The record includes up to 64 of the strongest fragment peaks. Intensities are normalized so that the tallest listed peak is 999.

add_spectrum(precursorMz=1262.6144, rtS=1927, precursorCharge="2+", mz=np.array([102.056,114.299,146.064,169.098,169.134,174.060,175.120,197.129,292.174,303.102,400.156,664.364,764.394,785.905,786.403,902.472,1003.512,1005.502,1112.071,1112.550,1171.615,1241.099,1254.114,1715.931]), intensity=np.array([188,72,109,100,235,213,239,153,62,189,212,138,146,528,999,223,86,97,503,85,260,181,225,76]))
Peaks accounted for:
- 102.056: imm E
- 146.064: a1+
- 169.098: internal-PA
- 169.134: internal-PV-CO
- 174.060: b1+
- 175.120: y1+
- 197.129: internal-PV
- 303.102: b2+
- 400.156: b3+
- 664.364: y13++
- 785.905: y16++
- 786.403: y16++ isotope
- 902.472: y9+
- 1171.615: y12+
- 1254.114: precursor-NH3++
What it could be:
1) [Acetyl]-MEPVPAATDGGERPATPSGLSASQR (good)
PTMs: acetylation on the N-terminus
Formula: C104H170N32O39S
Mass error: +4.7 ppm
Share of listed intensity explained: 75%
Cleavages seen: 8 of 24
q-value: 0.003
Observed mass: 2523.214 Da

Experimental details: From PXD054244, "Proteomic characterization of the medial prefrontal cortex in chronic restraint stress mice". In terms of species, the sample is from Mus musculus. Sample details: material: medial prefrontal cortex. Peptides were generated by digestion with trypsin. Instrument used: Orbitrap Fusion Lumos.